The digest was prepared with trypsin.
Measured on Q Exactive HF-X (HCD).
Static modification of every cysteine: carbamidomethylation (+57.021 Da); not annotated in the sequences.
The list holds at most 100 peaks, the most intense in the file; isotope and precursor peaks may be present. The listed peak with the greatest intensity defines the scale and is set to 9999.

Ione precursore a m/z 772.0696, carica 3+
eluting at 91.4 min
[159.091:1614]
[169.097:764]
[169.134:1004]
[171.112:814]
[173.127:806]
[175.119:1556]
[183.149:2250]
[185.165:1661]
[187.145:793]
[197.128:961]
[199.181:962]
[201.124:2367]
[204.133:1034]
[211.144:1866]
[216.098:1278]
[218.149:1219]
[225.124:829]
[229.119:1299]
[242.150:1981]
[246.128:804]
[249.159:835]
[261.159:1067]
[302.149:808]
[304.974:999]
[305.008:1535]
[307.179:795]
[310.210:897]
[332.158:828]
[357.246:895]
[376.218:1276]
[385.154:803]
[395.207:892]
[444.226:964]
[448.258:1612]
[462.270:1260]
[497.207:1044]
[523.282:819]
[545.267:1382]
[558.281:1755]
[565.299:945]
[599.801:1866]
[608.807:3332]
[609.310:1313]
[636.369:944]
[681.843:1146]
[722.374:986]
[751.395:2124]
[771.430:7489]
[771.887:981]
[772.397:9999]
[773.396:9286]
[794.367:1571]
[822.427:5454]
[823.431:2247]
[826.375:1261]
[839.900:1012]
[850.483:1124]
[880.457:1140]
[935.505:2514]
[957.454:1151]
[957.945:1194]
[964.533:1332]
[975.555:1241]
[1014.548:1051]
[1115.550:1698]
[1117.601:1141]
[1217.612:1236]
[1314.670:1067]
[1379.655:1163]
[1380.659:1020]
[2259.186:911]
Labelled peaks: 218.149 y2 +AK | 376.218 y4 +SA | 523.282 y5 +F | 636.369 y6 +L | 751.395 y7 +D | 822.427 y8 +A | 935.505 y9 +I | 1314.670 y12 +DTY | 444.226 b7²⁺ | 1115.550 b9 +LD | 558.281 b9²⁺ | 608.807 b10²⁺ +T | 1379.655 b11 +Y | 839.900 b14²⁺ +IAD | 201.124 y2-NH3 | 599.801 b10-H2O²⁺ | 310.210 int. PVL | 609.310 b10²⁺ M+1 | 823.431 y8 M+1 | 1380.659 b11 M+1
Possible identities:
  YSHFRPVLDTYIADLFSAAK (0.99)
Theoretical neutral mass: 2313.1794 Da; Residues whose order the peaks leave open: Y1-V7, S17-A18, A19-K20